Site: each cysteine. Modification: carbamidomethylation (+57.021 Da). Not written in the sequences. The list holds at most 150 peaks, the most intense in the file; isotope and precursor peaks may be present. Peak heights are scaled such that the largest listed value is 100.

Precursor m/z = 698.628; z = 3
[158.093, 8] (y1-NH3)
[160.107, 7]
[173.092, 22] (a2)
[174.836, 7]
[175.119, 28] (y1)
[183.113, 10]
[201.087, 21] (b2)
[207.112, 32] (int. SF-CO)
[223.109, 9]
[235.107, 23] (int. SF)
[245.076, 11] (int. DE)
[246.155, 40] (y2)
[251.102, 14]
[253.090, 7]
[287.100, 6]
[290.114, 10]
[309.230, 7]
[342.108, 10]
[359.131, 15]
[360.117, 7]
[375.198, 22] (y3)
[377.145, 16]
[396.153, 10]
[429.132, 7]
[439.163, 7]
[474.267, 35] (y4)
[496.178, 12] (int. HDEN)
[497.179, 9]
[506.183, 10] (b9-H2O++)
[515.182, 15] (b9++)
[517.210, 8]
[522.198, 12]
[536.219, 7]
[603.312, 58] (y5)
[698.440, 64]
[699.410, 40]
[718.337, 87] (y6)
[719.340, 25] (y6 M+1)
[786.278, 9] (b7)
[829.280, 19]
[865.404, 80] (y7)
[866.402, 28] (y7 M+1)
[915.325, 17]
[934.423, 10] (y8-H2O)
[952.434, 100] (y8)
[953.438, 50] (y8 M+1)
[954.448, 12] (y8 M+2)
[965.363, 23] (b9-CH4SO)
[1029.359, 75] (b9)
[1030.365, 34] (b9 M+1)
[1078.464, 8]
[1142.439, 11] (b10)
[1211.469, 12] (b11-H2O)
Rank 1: AEM(ox)GEHDENISFDEVEAR (firm, 99%)
Elemental formula: C85H128N24O36S
Monoisotopic mass: 2092.8644 Da
Protein: Phosphoribosylaminoimidazole-succinocarboxamide synthase (purC, Q1LR36)
Protein positions: 157-174
Residues the ladder does not order: A1-E2, M3-D7, E8-N9

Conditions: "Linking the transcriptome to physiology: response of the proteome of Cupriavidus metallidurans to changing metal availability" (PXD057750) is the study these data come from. Species: Cupriavidus metallidurans CH34. Conditions of this sample: medium: Tris-buffered mineral salt medium with sodium gluconate. For digestion, trypsin was used. Note that the data were acquired on Orbitrap Exploris 480 with HCD fragmentation.